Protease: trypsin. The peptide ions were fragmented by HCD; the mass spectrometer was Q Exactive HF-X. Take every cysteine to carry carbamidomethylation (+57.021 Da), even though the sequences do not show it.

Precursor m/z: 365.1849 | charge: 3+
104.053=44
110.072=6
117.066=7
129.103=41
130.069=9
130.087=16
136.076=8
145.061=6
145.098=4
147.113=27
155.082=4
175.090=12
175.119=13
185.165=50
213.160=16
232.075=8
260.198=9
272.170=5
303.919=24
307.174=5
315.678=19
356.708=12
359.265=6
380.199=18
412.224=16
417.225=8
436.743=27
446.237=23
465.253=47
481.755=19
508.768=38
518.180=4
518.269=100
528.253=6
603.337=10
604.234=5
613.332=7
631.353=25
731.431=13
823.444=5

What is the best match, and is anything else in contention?
MACKEDVLK [secure, 99%]

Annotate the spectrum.
* 147.11 = y1 +K
* 260.20 = y2 +L
* 359.27 = y3 +V
* 603.34 = y5 +ED
* 731.43 = y6 +K
* 446.24 = y7(2+) +C
* 481.76 = y8(2+) +A
* 129.10 = y1-H2O
* 130.09 = y1-NH3
* 175.09 = a2
* 104.05 = Imm-M